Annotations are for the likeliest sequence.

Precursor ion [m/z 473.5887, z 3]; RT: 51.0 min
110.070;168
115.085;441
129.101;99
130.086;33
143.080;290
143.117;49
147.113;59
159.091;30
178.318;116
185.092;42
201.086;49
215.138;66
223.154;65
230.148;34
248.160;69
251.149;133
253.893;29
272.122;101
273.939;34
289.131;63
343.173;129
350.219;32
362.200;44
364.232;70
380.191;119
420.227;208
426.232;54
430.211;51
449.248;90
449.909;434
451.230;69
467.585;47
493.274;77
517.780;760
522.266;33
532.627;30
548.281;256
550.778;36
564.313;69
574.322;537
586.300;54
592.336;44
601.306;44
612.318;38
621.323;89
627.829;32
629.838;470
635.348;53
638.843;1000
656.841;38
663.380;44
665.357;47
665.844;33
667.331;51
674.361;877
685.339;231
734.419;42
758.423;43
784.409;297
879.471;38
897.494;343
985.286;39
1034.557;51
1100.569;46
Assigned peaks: 147.113 (y1), 248.160 (y2), 362.200 (y3), 548.281 (y4), 685.339 (y5), 343.173 (y5^2), 784.409 (y6), 897.494 (y7), 449.248 (y7^2), 1034.557 (y8), 517.780 (y8^2), 574.322 (y9^2), 638.843 (y10^2), 426.232 (y10^3), 674.361 (y11^2), 449.909 (y11^3), 143.080 (b2), 272.122 (b3), 522.266 (b5), 635.348 (b6), 734.419 (b7), 586.300 (b10^2), 129.101 (y1-H2O), 130.086 (y1-NH3), 230.148 (y2-H2O), 667.331 (y5-H2O), 629.838 (y10-H2O^2), 665.357 (y11-H2O^2), 665.844 (y11-NH3^2), 115.085 (a2), 467.585 (prec-H2O^3), 201.086 (int AE), 223.154 (int LH-CO), 251.149 (int LH), 350.219 (int HLV), 364.232 (int LHL), 380.191 (int ELH), 451.230 (int AELH), 493.274 (int ELHL), 110.070 (imm. H), 159.091 (imm. W)
Peptide: AAELHLVHWNTK
Confidence: 0.99
Modifications: none
Calculated monoisotopic mass: 1417.7466 Da
Precursor mass error: -1.7 ppm
Explained intensity: 86%
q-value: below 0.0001
Source protein: Carbonic anhydrase 2 (CA2, P00921)
Location: 115-126
Organism: Bos taurus
Cleavage: one end was not made by the enzyme
Order taken from the database: none

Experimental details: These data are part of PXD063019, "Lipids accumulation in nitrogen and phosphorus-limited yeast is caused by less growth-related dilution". Species listed for the study: Yarrowia lipolytica and Rhodotorula toruloides. Sample details: strain: IFO0880; material: cells; method: label-free data-dependent acquisition, Orbitrap Fusion Lumos. For digestion, trypsin was used. These are HCD spectra.